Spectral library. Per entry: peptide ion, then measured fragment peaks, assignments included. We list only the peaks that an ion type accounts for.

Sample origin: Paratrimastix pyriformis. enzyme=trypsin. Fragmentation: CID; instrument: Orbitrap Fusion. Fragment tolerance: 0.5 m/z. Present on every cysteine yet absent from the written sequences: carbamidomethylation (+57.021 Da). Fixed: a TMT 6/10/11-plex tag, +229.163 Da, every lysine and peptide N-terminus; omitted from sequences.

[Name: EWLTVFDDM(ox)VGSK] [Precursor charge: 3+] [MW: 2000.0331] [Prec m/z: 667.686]
> 376.3   438 y1
> 377.3   60 y1 isotope
> 463.2   164 y2
> 502.3   93 y3-H2O
> 520.3   999 y3
> 521.4   140 y3 isotope
> 545.3   50 b2
> 572.3   74 y8^2
> 618.5   104 b8^2
> 619.4   146 y4
> 640.4   130 b3-H2O
> 658.4   237 b3
> 659.5   58 b3 isotope
> 682.8   90 b9-H2O^2
> 691.9   944 b9^2
> 741.3   576 b10^2
> 759.3   70 b4
> 769.9   219 b11^2
> 858.5   282 b5
> 859.6   62 b5 isotope
> 1005.6   164 b6
END
Posterior probability: 0.99

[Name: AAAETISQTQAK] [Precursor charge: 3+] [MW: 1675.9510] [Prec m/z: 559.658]
> 338.8   95 y4^2
> 376.2   619 y1
> 377.2   91 y1 isotope
> 384.7   213 b6-H2O^2
> 393.8   256 b6^2
> 428.3   81 b7-H2O^2
> 437.3   261 b7^2 or y6-H2O^2
> 446.3   185 y6^2
> 447.3   818 y2
> 448.2   125 y2 isotope
> 492.3   88 b8-H2O^2
> 501.3   87 b8^2
> 551.8   740 b9^2
> 572.2   98 b4
> 575.3   324 y3
> 576.3   69 y3 isotope
> 606.9   305 b10-H2O^2
> 615.8   262 b10^2
> 642.5   110 b11-H2O^2
> 651.5   999 b11^2
> 673.2   116 b5
> 676.3   167 y4
> 786.4   317 b6
> 787.6   85 b6 isotope
> 873.4   133 b7
END
Posterior probability: 0.99

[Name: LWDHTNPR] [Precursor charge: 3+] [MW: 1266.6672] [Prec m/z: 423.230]
> 272.3   38 y2
> 303.7   107 y5-H2O^2 or y7-NH3^3
> 312.7   80 y5^2
> 369.2   25 y3-NH3
> 386.2   108 y3
> 387.0   12 y3 isotope
> 391.3   140 b4^2
> 417.3   999 p-H2O^3
> 441.7   34 b5^2
> 487.2   206 y4
> 488.2   25 y4 isotope
> 498.8   29 b6^2
> 644.3   169 b3
> 645.4   20 b3 isotope
END
Posterior probability: 0.99

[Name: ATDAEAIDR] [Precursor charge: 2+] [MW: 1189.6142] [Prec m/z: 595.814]
> 175.1   152 y1
> 273.1   141 a1
> 301.2   53 b1
> 402.2   44 b2
> 445.7   58 y8^2
> 474.1   373 y4
> 517.3   999 b3
> 518.5   79 b3 isotope
> 586.8   508 p-H2O^2
> 674.2   776 y6
> 675.4   75 y6 isotope
> 689.3   44 a5
> 717.2   304 b5
> 788.3   179 b6
> 890.3   100 y8
> 901.4   96 b7
> 1016.5   553 b8
> 1017.4   47 b8 isotope
END
Posterior probability: 0.99